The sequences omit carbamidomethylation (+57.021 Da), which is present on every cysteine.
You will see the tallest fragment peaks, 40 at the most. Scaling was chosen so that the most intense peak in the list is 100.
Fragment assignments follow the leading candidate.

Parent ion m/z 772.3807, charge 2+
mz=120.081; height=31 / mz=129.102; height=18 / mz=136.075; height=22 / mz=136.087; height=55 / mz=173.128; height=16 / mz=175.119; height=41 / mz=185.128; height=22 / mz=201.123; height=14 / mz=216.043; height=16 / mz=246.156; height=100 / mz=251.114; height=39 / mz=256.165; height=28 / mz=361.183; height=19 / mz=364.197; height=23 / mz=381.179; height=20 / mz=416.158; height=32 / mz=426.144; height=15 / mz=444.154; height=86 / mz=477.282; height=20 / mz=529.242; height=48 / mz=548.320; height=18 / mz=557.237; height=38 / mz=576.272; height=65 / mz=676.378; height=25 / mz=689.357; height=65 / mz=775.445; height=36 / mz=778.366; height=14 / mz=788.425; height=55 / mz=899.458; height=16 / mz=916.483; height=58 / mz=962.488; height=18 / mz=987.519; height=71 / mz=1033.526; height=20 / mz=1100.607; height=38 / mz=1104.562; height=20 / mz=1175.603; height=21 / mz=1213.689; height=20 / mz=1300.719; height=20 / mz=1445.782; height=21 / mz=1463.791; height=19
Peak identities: 175.119 (y1); 246.156 (y2); 361.183 (y3); 689.357 (y6); 788.425 (y7); 916.483 (y8); 899.458 (y8-NH3)
Interpretation: [Gln->pyro-Glu]-QCDKLQVQLSDAR 0.98
Calculated mass: 1542.7460 Da
Explained intensity: 27%
Order not fixed by the main ion series: Q1-L5, Q8-S10

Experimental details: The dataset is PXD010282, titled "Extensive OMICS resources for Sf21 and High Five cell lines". The study covers Spodoptera frugiperda and Trichoplusia ni. Sample details: strain: Sf21; material: cells; extract: tryptic peptides, high pH reversed-phase prefractionated; method: MaxQuant Andromeda peak list, HCD FTMS. Digestion protease: trypsin. The peak lists were processed by MaxQuant, which moves fragments of known charge to their 1+ m/z.